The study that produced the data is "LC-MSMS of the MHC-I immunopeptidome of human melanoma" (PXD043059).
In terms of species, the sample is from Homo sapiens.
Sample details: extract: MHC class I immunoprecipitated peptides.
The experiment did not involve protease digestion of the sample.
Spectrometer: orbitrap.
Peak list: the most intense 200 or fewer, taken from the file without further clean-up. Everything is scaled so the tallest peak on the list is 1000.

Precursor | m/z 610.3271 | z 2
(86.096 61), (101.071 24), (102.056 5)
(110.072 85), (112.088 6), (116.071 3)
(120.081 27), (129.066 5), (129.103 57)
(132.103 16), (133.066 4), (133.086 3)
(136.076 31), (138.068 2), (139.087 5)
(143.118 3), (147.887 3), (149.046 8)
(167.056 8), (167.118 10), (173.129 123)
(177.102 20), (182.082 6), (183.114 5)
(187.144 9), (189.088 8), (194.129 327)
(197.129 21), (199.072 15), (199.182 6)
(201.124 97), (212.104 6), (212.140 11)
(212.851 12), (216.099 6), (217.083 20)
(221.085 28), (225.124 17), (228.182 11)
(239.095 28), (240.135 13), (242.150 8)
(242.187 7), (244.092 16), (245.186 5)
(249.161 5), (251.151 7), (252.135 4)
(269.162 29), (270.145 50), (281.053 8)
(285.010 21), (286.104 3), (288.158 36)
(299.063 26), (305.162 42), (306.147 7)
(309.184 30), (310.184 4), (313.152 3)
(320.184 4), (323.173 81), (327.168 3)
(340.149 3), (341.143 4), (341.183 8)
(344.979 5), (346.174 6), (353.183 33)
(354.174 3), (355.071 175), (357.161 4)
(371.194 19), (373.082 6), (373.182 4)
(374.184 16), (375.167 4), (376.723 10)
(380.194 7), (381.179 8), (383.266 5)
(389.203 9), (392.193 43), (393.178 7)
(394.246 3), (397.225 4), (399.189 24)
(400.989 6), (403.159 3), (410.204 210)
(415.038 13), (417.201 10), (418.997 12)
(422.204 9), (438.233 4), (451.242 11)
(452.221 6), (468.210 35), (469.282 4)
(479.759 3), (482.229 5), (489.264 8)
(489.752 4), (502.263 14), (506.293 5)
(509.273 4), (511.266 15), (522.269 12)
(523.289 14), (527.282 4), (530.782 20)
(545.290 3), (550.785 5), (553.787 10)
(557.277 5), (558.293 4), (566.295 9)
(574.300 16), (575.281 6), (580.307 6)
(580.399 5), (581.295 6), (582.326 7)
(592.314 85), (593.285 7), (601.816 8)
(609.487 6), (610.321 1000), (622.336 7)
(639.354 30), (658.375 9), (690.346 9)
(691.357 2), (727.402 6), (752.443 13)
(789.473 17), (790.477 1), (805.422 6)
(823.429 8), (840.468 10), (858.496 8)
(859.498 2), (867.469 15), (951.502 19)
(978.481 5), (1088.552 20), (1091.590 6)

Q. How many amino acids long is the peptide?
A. 10 residues.

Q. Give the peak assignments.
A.
| m/z | ion |
|---|---|
| 132.103 | y_1 |
| 269.162 | y_2 |
| 397.225 | y_3 |
| 511.266 | y_4 |
| 639.354 | y_5 |
| 320.184 | y_5++ |
| 752.443 | y_6 |
| 376.723 | y_6++ |
| 867.469 | y_7 |
| 225.124 | b_2 |
| 353.183 | b_3 |
| 468.210 | b_4 |
| 581.295 | b_5 |
| 823.429 | b_7 |
| 951.502 | b_8 |
| 1088.552 | b_9 |
| 251.151 | y_2-H2O |
| 380.194 | y_3-NH3 |
| 622.336 | y_5-NH3 |
| 489.264 | y_8-H2O++ |
| 489.752 | y_8-NH3++ |
| 1091.590 | y_9-NH3 |
| 805.422 | b_7-H2O |
| 197.129 | a_2 |
| 601.816 | parent-NH3++ |
| 86.096 | Imm-L/I |
| 101.071 | Imm-Q |
| 110.072 | Imm-H |

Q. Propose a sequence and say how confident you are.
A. [Gln->pyro-Glu]-QLQDLKNQHL (confidence 0.99)

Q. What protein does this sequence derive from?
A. Structural maintenance of chromosomes protein 1A (SMC1A, Q14683), residues 869 to 878.

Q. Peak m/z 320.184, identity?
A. Peak m/z 320.184 -> y_5++: the last 5 residues (KNQHL), charge 2+.